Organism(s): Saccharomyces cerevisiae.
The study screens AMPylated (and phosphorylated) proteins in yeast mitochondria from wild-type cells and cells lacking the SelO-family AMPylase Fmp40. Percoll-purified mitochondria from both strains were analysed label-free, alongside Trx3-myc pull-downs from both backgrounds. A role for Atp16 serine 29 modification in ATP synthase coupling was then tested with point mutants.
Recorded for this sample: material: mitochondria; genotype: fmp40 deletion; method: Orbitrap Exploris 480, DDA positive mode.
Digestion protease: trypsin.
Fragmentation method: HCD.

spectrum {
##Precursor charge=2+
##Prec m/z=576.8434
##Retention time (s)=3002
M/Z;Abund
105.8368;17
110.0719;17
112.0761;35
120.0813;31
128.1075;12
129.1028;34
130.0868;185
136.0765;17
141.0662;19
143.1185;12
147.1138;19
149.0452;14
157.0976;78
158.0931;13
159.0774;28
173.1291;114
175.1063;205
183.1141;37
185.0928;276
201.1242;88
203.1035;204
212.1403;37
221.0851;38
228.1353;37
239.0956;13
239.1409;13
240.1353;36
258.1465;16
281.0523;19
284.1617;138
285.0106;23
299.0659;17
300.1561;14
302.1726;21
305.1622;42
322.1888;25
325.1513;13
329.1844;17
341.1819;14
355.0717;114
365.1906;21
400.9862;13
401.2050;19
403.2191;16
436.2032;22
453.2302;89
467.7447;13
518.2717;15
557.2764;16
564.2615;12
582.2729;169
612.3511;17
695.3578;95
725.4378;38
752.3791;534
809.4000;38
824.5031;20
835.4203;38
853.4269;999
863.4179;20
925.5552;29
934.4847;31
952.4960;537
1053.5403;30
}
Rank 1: LNTVLNHITK
Assignment confidence: 65%
Observed mass: 1151.672 Da
Ion assignments:
y1	147.1138
y5	612.3511
y6	725.4378
y7	824.5031
y8	925.5552
b2	228.1353
b3	329.1844
y1-H2O	129.1028
y1-NH3	130.0868
imm(H)	110.0719